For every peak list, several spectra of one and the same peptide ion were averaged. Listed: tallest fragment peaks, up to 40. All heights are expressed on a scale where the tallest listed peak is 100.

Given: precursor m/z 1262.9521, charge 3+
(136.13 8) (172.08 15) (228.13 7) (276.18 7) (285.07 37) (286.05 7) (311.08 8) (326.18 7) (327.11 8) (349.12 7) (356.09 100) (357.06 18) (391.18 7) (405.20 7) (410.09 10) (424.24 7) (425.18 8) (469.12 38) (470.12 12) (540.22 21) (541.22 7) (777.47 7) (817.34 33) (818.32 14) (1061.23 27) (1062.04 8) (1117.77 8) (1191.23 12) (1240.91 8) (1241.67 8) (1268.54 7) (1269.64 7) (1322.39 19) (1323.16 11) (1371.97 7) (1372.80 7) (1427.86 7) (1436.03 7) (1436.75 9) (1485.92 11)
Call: (+42.01)-AGNALANYVQ(+0.98)VYVM(+15.99)LPLDVITVDNTFEKEDETR
Confidence in the match: toss-up
Alternative assignments: (+42.01)-AGNALANYVQVYVM(+15.99)LPLDVITVDN(+0.98)TFEKEDETR - long shot; (+42.01)-AGNALAN(+0.98)YVQVYVM(+15.99)LPLDVITVDNTFEKEDETR - long shot
The fragments leave the site open.
Source protein: Beta-amylase (BMY1, P55005)
Taxon: Zea mays
Peak labels (top candidate):
(136.13 8)[immonium Y] (172.08 15)[?] (228.13 7)[?] (276.18 7)[y2] (285.07 37)[b3] (286.05 7)[?] (311.08 8)[?] (326.18 7)[?] (327.11 8)[?] (349.12 7)[?] (356.09 100)[b4] (357.06 18)[b4 isotope] (391.18 7)[?] (405.20 7)[y3] (410.09 10)[?] (424.24 7)[?] (425.18 8)[?] (469.12 38)[b5] (470.12 12)[b5 isotope] (540.22 21)[b6] (541.22 7)[b6 isotope] (777.47 7)[?] (817.34 33)[b8] (818.32 14)[b8 isotope] (1061.23 27)[y18++] (1062.04 8)[?] (1117.77 8)[y19++] (1191.23 12)[y20++] (1240.91 8)[?] (1241.67 8)[?] (1268.54 7)[y10] (1269.64 7)[y10 isotope] (1322.39 19)[y22++] (1323.16 11)[?] (1371.97 7)[y23++] (1372.80 7)[?] (1427.86 7)[?] (1436.03 7)[y24++] (1436.75 9)[?] (1485.92 11)[y25++]

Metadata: The sample analysed here came from Zea mays. Ion dissociation was performed by HCD. Fragments were measured at unit resolution, so match them within 0.5 m/z.